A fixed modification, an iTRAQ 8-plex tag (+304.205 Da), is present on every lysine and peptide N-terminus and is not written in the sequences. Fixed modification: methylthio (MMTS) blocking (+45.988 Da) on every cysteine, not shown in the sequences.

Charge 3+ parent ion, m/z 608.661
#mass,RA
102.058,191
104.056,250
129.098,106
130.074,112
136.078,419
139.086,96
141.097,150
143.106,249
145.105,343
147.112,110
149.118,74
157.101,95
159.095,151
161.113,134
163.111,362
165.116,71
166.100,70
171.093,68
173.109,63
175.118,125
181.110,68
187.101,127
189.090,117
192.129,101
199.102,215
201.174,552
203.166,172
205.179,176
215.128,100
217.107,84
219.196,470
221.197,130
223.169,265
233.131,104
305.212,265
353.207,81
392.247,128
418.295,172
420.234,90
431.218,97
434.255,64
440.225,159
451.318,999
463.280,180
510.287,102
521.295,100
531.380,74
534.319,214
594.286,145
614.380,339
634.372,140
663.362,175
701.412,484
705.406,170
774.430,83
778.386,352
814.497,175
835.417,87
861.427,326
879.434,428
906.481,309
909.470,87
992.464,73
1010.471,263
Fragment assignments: y1 +K at 451.318 | y2 +Y at 614.380 | y3 +S at 701.412 | y4 +L at 814.497 | b1 +S at 392.247 | b2 +A at 463.280 | b3 +A at 534.319 | b4 +E at 663.362 | b5 +D at 778.386 | b6 +T at 879.434 | b7 +M at 1010.471 | b6-H2O at 861.427 | b7-H2O at 992.464 | intact tag at 305.212
Proposed peptides:
1. SAAEDTMLSYK	99%
Modifications: only the fixed ones
Theoretical neutral mass: 1822.9596 Da
Bonds covered: 10 of 10
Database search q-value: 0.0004
Order not shown by the fragments: none

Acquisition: The study covers Lupinus albus and Lupinus mutabilis. The study asks how sugar starvation and asparagine feeding change the proteome of lupin embryonic axes, with a focus on lipid breakdown, peroxisomes and autophagy. Embryonic axes of white lupin and Andean lupin were isolated from imbibed seeds and cultured for 96 h in the dark on Heller medium with or without 60 mM sucrose, each with or without 35 mM asparagine. Proteins were compared by multiplexed iTRAQ labelling in three independent experiments. Sample details: material: embryonic axes; time: 96 h in vitro culture; medium: Heller medium. Digestion of the proteins employed trypsin. The experiment used Q Exactive as its mass spectrometer.